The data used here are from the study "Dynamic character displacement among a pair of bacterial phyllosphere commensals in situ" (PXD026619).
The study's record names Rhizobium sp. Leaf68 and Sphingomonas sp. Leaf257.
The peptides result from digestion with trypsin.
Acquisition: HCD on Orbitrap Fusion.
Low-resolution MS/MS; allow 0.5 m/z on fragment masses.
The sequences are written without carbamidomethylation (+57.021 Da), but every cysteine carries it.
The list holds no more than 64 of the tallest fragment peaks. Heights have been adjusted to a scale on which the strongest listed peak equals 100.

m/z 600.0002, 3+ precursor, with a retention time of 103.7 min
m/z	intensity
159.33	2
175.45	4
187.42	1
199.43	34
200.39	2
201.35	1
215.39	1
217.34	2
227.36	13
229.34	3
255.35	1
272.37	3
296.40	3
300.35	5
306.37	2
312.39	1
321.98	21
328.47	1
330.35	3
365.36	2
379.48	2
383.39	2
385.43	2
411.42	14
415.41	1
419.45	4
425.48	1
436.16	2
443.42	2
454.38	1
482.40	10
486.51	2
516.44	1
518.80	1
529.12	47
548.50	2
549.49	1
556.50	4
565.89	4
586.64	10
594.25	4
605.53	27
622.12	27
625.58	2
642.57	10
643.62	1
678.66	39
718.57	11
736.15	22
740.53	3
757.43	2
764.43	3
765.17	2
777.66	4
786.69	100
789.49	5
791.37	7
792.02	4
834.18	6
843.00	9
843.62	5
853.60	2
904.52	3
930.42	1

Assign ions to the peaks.
786.69 -> y13²⁺ | 529.12 -> y8²⁺ | 678.66 -> y11²⁺ | 199.43 -> a2 | 622.12 -> y10²⁺ | 736.15 -> y12²⁺ | 321.98 -> y5²⁺ | 227.36 -> b2 | 642.57 -> y5 | 586.64 -> y9²⁺ | 843.00 -> y14²⁺ | 300.35 -> a3 | 556.50 -> b5 | 175.45 -> y1 | 594.25 -> precursor-H2O³⁺ | 272.37 -> y2 | 740.53 -> y6-NH3 | 385.43 -> y3 | 443.42 -> b4 | 625.58 -> y5-NH3 | 643.62 -> y5 M+1

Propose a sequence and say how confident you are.
LLTDIADWLDTRLPR [99%]

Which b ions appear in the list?
b2, b4 and b5.